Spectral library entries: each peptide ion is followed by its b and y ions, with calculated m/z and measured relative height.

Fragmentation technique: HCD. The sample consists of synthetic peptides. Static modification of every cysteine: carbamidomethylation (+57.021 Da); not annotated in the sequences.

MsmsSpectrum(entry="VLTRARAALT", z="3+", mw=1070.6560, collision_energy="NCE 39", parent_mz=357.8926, ms2=[(120.07,814,"y1"),(213.16,159,"b2"),(233.15,56,"y2"),(304.19,21,"y3"),(349.23,999,"b6(2+)"),(379.74,372,"y7(2+)"),(384.75,250,"b7(2+)"),(420.26,155,"b8(2+)"),(430.26,191,"y8(2+)"),(470.31,29,"b4"),(486.80,284,"y9(2+)"),(541.35,24,"b5"),(602.36,103,"y6"),(768.48,35,"b7"),(839.52,46,"b8")])

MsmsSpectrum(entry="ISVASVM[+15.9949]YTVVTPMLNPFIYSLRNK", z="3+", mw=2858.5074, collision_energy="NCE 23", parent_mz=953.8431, ms2=[(201.12,193,"b2"),(300.19,131,"b3"),(371.23,189,"b4"),(569.32,151,"y9(2+)"),(626.35,159,"y10(2+)"),(796.93,522,"y13(2+)"),(847.46,655,"y14(2+)"),(867.43,182,"b8"),(896.99,652,"y15(2+)"),(946.53,500,"y16(2+)"),(997.05,711,"y17(2+)"),(1078.58,599,"y18(2+)"),(1137.64,447,"y9"),(1152.10,999,"y19(2+)"),(1166.61,189,"b11"),(1201.63,361,"y20(2+)"),(1245.15,790,"y21(2+)"),(1251.68,158,"y10"),(1267.66,155,"b12"),(1280.67,427,"y22(2+)"),(1592.86,122,"y13")])

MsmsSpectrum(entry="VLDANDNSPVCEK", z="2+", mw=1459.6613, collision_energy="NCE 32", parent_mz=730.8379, ms2=[(147.11,107,"y1"),(213.16,489,"b2"),(276.16,113,"y2"),(328.19,587,"b3"),(399.22,64,"b4"),(436.19,661,"y3"),(513.27,25,"b5"),(531.73,14,"y9(2+)"),(535.25,75,"y4"),(624.76,6,"y11(2+)"),(628.29,36,"b6"),(632.31,999,"y5"),(681.30,30,"y12(2+)"),(719.34,400,"y6"),(742.34,10,"b7"),(829.37,29,"b8"),(833.38,359,"y7"),(926.42,6,"b9"),(948.41,335,"y8"),(1025.49,6,"b10"),(1062.45,400,"y9"),(1133.49,290,"y10"),(1248.52,706,"y11"),(1314.56,5,"b12"),(1361.60,54,"y12")])

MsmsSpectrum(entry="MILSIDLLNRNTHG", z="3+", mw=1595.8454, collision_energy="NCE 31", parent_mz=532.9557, ms2=[(213.10,129,"y2"),(245.13,300,"b2"),(314.15,27,"y3"),(358.22,23,"b3"),(445.25,18,"b4"),(462.75,114,"y8(2+)"),(520.27,120,"y9(2+)"),(576.81,180,"y10(2+)"),(584.29,34,"y5"),(620.33,538,"y11(2+)"),(676.87,999,"y12(2+)"),(698.33,103,"y6"),(733.41,161,"y13(2+)"),(811.42,101,"y7"),(924.50,49,"y8"),(1039.53,118,"y9"),(1152.61,21,"y10"),(1239.64,21,"y11")])

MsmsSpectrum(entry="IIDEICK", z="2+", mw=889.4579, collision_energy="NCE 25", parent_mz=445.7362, ms2=[(147.11,13,"y1"),(227.18,152,"b2"),(307.14,118,"y2"),(342.20,16,"b3"),(389.19,21,"y6(2+)"),(420.23,54,"y3"),(471.24,11,"b4"),(549.27,67,"y4"),(584.33,2,"b5"),(664.30,999,"y5"),(777.38,311,"y6")])

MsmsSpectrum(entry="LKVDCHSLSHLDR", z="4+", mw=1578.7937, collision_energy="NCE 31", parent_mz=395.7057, ms2=[(175.12,916,"y1"),(242.19,168,"b2"),(270.65,384,"y4(2+)"),(290.15,326,"y2"),(314.16,372,"y5(2+)"),(322.17,191,"y8(3+)"),(341.25,64,"b3"),(370.71,80,"y6(2+)"),(375.51,580,"y9(3+)"),(403.23,955,"y3"),(413.86,370,"y10(3+)"),(414.22,220,"y7(2+)"),(446.88,493,"y11(3+)"),(456.28,75,"b4"),(482.75,585,"y8(2+)"),(489.58,217,"y12(3+)"),(540.29,525,"y4"),(562.77,616,"y9(2+)"),(620.28,936,"y10(2+)"),(627.32,999,"y5"),(669.81,392,"y11(2+)"),(740.40,371,"y6"),(827.44,773,"y7"),(840.40,48,"b7"),(964.50,165,"y8")])

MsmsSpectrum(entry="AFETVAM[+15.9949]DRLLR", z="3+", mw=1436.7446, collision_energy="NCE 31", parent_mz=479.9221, ms2=[(175.12,393,"y1"),(219.11,323,"b2"),(279.20,103,"y4(2+)"),(288.20,16,"y2"),(348.16,22,"b3"),(401.29,16,"y3"),(410.23,39,"y6(2+)"),(445.75,187,"y7(2+)"),(449.20,12,"b4"),(495.28,199,"y8(2+)"),(545.81,608,"y9(2+)"),(557.39,45,"y4"),(610.33,999,"y10(2+)"),(683.86,74,"y11(2+)")])

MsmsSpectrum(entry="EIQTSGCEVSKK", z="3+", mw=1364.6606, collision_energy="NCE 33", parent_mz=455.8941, ms2=[(147.11,459,"y1"),(243.13,75,"b2"),(275.21,121,"y2"),(362.24,489,"y3"),(375.69,148,"y6(2+)"),(404.21,419,"y7(2+)"),(447.72,999,"y8(2+)"),(461.31,278,"y4"),(498.24,696,"y9(2+)"),(562.27,173,"y10(2+)"),(590.35,267,"y5"),(750.38,94,"y6"),(807.40,421,"y7"),(894.43,353,"y8")])

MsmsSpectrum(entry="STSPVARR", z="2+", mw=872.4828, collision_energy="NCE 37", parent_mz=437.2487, ms2=[(175.12,999,"y1"),(189.09,145,"b2"),(299.69,403,"y5(2+)"),(343.21,226,"y6(2+)"),(393.73,59,"y7(2+)"),(402.26,30,"y3"),(501.33,37,"y4"),(598.38,153,"y5")])